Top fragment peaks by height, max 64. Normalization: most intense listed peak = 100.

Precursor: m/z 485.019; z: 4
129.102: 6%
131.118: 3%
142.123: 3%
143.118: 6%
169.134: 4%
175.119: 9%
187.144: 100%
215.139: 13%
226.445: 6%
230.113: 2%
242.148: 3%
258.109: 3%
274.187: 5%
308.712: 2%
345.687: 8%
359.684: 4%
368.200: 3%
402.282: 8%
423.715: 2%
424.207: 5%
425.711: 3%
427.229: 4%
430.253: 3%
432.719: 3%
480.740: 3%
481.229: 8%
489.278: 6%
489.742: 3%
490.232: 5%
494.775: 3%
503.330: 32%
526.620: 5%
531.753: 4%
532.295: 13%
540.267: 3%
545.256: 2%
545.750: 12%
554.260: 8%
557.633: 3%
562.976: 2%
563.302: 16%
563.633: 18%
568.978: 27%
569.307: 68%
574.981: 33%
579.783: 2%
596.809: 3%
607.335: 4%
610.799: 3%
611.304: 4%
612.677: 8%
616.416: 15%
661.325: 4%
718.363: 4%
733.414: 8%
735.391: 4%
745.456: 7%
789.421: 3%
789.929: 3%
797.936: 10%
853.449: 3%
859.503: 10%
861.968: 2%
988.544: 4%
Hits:
  TLQELRAHENEITKVR 99%
Mods: none; Molecular formula: C82H141N27O27; Monoisotopic mass: 1936.0490 Da; Explained intensity: 57%; Bond coverage: 13 of 15; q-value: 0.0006; Source protein: Decorin (DCN, P07585); Organism: Homo sapiens; Neutral mass: 1936.047 Da
Marked peaks:
175.119	y1
274.187	y2
402.282	y3
503.330	y4
616.416	y5
308.712	y5²⁺
745.456	y6
859.503	y7
430.253	y7²⁺
988.544	y8
494.775	y8²⁺
563.302	y9²⁺
733.414	y12²⁺
489.278	y12³⁺
797.936	y13²⁺
532.295	y13³⁺
861.968	y14²⁺
574.981	y14³⁺
612.677	y15³⁺
215.139	b2
596.809	b10²⁺
661.325	b11²⁺
789.421	y13-NH3²⁺
853.449	y14-NH3²⁺
187.144	a2
230.113	int(QE-CO)
242.148	int(LQ)
258.109	int(QE)
789.929	y13-NH3²⁺+i

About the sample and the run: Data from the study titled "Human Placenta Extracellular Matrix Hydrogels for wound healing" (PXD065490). Species of origin: Homo sapiens. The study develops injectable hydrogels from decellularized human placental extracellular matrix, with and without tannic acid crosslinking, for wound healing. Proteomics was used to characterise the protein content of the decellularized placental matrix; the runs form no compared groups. The sample: material: decellularized placental extracellular matrix. The sample was digested using trypsin. Instrument of acquisition: Orbitrap Exploris 480.